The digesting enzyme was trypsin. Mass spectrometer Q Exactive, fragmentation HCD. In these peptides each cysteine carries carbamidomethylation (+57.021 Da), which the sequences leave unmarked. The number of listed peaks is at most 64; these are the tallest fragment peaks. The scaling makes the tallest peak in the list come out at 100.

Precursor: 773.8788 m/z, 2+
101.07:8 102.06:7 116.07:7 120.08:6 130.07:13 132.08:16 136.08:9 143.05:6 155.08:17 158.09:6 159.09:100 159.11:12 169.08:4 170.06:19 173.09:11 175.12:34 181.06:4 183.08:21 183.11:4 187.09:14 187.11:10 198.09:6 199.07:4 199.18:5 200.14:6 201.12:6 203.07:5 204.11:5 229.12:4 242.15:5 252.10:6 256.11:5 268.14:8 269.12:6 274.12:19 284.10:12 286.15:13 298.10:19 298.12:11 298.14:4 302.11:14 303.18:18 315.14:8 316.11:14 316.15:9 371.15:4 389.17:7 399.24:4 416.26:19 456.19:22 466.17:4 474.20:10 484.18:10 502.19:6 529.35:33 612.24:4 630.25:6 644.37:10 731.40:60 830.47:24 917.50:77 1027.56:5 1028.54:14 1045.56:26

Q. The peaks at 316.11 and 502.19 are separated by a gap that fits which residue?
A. The two peaks differ by 186.08; this matches tryptophan (W), residue mass 186.08.

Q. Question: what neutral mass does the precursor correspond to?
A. Taking the proton mass 1.00728 off the m/z and then multiplying by 2 gives 1545.743 Da.

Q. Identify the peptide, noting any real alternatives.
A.
* EADWQSVSDIIQR - 0.99

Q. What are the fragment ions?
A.
- imm. Q, 101.07
- a1, 102.06
- y1-NH3, 158.09
- imm. W, 159.09
- internal SV-CO, 159.11
- a2, 173.09
- y1, 175.12
- b2-H2O, 183.08
- internal SV, 187.11
- internal DI-CO, 201.12
- internal SD, 203.07
- internal DI, 229.12
- internal IQ, 242.15
- internal DW-CO, 274.12
- y2-NH3, 286.15
- b3-H2O, 298.10
- internal SDI-H2O, 298.14
- internal DW, 302.11
- y2, 303.18
- internal WQ, 315.14
- b3, 316.11
- internal SDI, 316.15
- internal SVSD, 389.17
- y3-NH3, 399.24
- y3, 416.26
- a4, 474.20
- b4-H2O, 484.18
- b4, 502.19
- y4, 529.35
- b5-H2O, 612.24
- b5, 630.25
- y5, 644.37
- y6, 731.40
- y7, 830.47
- y8, 917.50
- y9-H2O, 1027.56
- y9-NH3, 1028.54
- y9, 1045.56

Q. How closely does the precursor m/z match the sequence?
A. The computed m/z is 773.8784; the error is therefore +0.5 ppm.

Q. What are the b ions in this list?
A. b3, b4 and b5.